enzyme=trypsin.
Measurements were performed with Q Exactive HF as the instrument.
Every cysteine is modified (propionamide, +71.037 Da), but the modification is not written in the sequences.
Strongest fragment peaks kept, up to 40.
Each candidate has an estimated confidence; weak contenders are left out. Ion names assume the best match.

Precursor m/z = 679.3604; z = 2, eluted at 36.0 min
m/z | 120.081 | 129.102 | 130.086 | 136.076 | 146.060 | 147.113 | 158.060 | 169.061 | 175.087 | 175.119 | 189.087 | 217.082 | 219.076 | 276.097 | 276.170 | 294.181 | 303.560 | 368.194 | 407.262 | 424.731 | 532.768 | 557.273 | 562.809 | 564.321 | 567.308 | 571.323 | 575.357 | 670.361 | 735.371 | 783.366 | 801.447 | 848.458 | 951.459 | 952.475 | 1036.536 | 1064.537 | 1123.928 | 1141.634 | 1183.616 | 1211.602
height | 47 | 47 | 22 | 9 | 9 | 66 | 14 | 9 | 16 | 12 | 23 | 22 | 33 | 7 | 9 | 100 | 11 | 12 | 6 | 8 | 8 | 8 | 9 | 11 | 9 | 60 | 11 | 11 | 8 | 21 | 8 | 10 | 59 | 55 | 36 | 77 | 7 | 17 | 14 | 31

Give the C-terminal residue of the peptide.
K (lysine).

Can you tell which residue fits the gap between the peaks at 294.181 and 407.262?
Gap: 113.081 | Match: leucine or isoleucine (L/I) | Residue mass: 113.084

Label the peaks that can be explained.
120.081 -> immonium F, 129.102 -> y1-H2O, 130.086 -> y1-NH3, 147.113 -> y1, 189.087 -> a2, 217.082 -> b2, 276.170 -> y2-H2O, 294.181 -> y2, 407.262 -> y3, 532.768 -> b10^2, 557.273 -> b5, 562.809 -> y10-NH3^2, 571.323 -> y10^2, 575.357 -> y5, 670.361 -> parent-H2O^2, 783.366 -> b7, 801.447 -> y7, 951.459 -> b9, 1036.536 -> a10, 1064.537 -> b10, 1141.634 -> y10, 1183.616 -> a11, 1211.602 -> b11

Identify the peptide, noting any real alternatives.
SEPSRPEPAIFK (prob. 0.99)

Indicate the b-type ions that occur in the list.
b2, b5, b7, b9, b10 and b11.